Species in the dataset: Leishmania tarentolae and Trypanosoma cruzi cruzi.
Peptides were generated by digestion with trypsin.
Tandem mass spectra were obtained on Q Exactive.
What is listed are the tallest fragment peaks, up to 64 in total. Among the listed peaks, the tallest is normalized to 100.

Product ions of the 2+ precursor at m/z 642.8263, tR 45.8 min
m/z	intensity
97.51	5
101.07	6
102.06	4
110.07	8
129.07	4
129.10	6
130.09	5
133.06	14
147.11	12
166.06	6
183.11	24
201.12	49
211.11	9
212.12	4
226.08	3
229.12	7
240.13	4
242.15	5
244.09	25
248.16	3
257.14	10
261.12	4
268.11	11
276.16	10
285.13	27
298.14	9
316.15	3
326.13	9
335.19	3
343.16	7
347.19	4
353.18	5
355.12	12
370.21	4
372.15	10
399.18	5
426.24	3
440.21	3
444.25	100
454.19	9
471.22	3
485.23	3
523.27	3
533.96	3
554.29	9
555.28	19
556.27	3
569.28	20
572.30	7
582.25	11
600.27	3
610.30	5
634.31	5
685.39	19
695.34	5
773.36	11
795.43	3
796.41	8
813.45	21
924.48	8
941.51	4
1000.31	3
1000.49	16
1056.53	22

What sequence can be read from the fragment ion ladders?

The precursor ion (m/z 642.8263, charge 2+) has a neutral mass of 1283.638 Da.

y series, C-terminal residue first, counted from water plus a proton (19.018):
y1 147.11: +128.09 = K
y2 276.16: +129.05 = E
y3 347.19: +71.03 = A
y4 444.25: +97.06 = P
y5 572.30: +128.05 = Q
y6 685.39: +113.09 = L/I
y7 813.45: +128.06 = Q
y8 941.51: +128.06 = Q
y9 1056.53: +115.02 = D
Between the last y ion and the whole peptide (MH+): 228.12 = a gap (could be D + L/I, or E + V, in either order)

The b-ion series, read from the N-terminus, with a start of 1.007 (one proton):
b2 229.12: +228.11 = a gap (could be D + L/I, or E + V, or M + P, in either order)
b? 600.27: +371.15 = an unresolved gap

These singly charged ions give only part of the sequence: [228.11 Da]DQQLQPAEK. Leu and Ile weigh the same, so both are written L.

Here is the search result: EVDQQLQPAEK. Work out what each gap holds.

- EV: calculated 228.111, observed 228.11
Calculated mass 1283.636 Da; observed 1283.638 Da.

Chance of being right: 99%
Assigned peaks: 101.07 is imm. Q, 102.06 is a(1), 129.10 is y(1)-H2O, 130.09 is y(1)-NH3, 147.11 is y(1), 201.12 is a(2), 211.11 is b(2)-H2O, 229.12 is b(2), 242.15 is int(QL), 244.09 is int(DQ), 276.16 is y(2), 298.14 is int(PAE), 316.15 is a(3), 326.13 is b(3)-H2O, 343.16 is int(VDQ), 347.19 is y(3), 370.21 is int(QQL), 372.15 is int(DQQ), 426.24 is y(4)-H2O, 444.25 is y(4), 454.19 is b(4)-H2O, 471.22 is int(VDQQ), 485.23 is int(DQQL), 554.29 is y(5)-H2O, 555.28 is y(5)-NH3, 572.30 is y(5), 582.25 is b(5)-H2O, 600.27 is b(5), 634.31 is p-NH3(2+), 685.39 is y(6), 695.34 is b(6)-H2O, 795.43 is y(7)-H2O, 796.41 is y(7)-NH3, 813.45 is y(7), 924.48 is y(8)-NH3, 941.51 is y(8), 1056.53 is y(9)